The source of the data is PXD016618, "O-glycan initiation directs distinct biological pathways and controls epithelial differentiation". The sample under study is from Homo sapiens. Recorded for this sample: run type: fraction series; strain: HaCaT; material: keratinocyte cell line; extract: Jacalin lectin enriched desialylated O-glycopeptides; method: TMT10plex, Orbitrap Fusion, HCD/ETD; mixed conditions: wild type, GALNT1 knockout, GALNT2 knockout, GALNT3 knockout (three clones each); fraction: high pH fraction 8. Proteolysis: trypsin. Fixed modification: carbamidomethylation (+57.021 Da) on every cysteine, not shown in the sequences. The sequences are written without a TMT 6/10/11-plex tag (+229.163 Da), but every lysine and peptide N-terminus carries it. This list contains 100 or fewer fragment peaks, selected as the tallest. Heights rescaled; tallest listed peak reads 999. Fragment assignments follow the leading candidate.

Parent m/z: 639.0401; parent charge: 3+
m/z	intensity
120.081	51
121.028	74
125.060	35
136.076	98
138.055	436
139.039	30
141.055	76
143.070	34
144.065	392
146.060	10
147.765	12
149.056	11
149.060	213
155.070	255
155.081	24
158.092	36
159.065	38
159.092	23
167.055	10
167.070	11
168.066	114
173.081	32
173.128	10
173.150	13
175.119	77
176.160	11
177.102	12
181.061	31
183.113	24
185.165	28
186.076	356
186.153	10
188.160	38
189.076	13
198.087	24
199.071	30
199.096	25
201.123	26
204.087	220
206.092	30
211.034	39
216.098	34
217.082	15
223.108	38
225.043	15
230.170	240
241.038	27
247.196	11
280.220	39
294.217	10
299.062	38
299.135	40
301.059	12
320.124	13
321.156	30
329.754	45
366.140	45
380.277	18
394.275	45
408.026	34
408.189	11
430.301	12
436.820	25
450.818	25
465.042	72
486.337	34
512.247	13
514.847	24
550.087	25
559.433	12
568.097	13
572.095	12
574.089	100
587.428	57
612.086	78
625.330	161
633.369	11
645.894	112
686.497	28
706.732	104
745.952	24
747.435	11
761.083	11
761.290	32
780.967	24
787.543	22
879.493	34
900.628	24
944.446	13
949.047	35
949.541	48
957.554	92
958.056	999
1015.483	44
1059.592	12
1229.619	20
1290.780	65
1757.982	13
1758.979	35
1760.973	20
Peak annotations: 175.119 is y1; 512.247 is y4; 625.330 is y5; 944.446 is y8; 1015.483 is y9; 1229.619 is y11; 587.428 is b1; 294.217 is b1^2; 686.497 is b2; 787.543 is b3; 394.275 is b3^2; 900.628 is b4; 450.818 is b4^2; 486.337 is b5^2; 514.847 is b6^2; 1290.780 is b8; 645.894 is b8^2; 745.952 is b10^2; 158.092 is y1-NH3; 321.156 is y2-NH3; 408.189 is y3-NH3; 559.433 is a1; 633.369 is prec-NH3^3; 958.056 is prec^2; 120.081 is imm. F; 136.076 is imm. Y; 230.170 is cleaved tag
Best hit: KVTIAGFDLSSYR
Reliability: near certain, 99%
PTMs: only the fixed ones | Molecular formula: C82[13C]8H145N19[15N]2O24 | Calculated mass: 1914.0980 Da | Mass error: +0.2 ppm | Bond coverage: 10 of 12 | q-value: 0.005 | Protein: Protein-tyrosine sulfotransferase 2 (TPST2, O60704) | Protein positions: 196-208 | Protein's organism: Homo sapiens | Neutral mass: 1914.098 Da | Order not shown by the fragments: F7-D8, S11-Y12